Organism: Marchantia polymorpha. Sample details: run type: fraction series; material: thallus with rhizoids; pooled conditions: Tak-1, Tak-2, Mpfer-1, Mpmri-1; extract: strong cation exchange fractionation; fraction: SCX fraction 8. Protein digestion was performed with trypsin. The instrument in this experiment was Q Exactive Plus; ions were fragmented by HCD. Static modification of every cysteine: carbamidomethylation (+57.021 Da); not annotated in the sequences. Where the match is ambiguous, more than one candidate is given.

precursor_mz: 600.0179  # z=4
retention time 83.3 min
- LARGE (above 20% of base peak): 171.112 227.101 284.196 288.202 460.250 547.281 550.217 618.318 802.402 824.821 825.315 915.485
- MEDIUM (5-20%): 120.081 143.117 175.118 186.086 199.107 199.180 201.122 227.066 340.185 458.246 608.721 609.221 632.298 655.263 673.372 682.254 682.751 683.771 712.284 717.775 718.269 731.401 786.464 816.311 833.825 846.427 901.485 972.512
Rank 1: QDGGGDEDWHHFAVDLASGDIR (probable)
Modified residues: none
Chemical formula: C102H145N31O37
Monoisotopic mass: 2396.0418 Da
Mass error: +0.3 ppm
Observed mass: 2396.042 Da
Fragment annotation:
175.118 → y1
288.202 → y2
460.250 → y4
547.281 → y5
618.318 → y6
731.401 → y7
846.427 → y8
833.825 → b15++
227.066 → b2-NH3
608.721 → b11-H2O++
682.254 → b12-H2O++
682.751 → b12-NH3++
717.775 → b13-H2O++
718.269 → b13-NH3++
824.821 → b15-H2O++
825.315 → b15-NH3++
143.117 → AV-CO internal
171.112 → AV internal
120.081 → Imm-F
609.221 → b11-H2O++ 13C